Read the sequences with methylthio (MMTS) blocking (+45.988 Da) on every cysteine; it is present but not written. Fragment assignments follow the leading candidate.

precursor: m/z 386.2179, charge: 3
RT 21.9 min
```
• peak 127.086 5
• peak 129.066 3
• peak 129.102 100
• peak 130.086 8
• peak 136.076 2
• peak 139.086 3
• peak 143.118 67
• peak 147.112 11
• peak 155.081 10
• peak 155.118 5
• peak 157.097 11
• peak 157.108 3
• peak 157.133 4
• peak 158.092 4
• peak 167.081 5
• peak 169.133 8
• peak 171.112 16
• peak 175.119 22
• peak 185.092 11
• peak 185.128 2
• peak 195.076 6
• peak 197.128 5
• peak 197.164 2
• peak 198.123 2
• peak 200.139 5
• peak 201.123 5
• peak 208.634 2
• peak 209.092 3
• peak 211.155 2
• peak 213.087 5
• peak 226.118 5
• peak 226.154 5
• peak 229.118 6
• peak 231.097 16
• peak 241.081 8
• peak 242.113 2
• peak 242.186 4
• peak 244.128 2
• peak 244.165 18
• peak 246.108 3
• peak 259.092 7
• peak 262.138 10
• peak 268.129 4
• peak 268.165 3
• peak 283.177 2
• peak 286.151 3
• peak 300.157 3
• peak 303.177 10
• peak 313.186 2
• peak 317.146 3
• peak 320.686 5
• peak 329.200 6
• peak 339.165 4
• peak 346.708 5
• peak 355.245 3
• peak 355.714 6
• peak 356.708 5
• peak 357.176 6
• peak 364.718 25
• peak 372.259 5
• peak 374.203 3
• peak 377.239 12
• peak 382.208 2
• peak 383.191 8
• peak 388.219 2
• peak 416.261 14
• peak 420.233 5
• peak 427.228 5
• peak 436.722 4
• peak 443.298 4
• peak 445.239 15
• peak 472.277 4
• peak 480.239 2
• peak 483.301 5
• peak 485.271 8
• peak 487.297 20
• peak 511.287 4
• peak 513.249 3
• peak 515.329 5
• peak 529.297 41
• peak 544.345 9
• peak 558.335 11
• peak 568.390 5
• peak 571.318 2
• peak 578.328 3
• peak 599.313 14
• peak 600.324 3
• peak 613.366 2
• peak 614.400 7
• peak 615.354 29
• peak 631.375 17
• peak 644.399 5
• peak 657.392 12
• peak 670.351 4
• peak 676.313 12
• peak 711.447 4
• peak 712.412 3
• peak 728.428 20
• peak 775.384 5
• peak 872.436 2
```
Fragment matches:
157.108 → y1-H2O
158.092 → y1-NH3
175.119 → y1
198.123 → b2-H2O
208.634 → y3²⁺
226.118 → internal APG
246.108 → internal SSA
286.151 → y2-NH3
300.157 → b7²⁺
303.177 → y2
313.186 → internal ALQ
317.146 → internal SSAA
356.708 → y7²⁺
357.176 → b4-NH3
374.203 → b4
416.261 → y3
427.228 → b5-H2O
445.239 → b5
487.297 → y4
558.335 → y5
571.318 → a7
599.313 → b7
615.354 → y6
670.351 → b8
712.412 → y7
Proposed peptide: KSSAAPGAALQR
Match confidence: very strong
Formula: C48H85N17O16
Error: -3.6 ppm
Intensity explained: 23%
Species: Marchantia polymorpha
Measured neutral mass: 1155.632 Da
Likely also present: TPSPVYNHSR (3+, m/z 386.53): b4 383.191, y4 513.249, y5 676.313, y6 775.384, y7 872.436

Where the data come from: Material from Marchantia polymorpha was analysed. The peptides result from digestion with trypsin. The mass spectrometer used was Orbitrap Exploris 480, with HCD as the fragmentation method.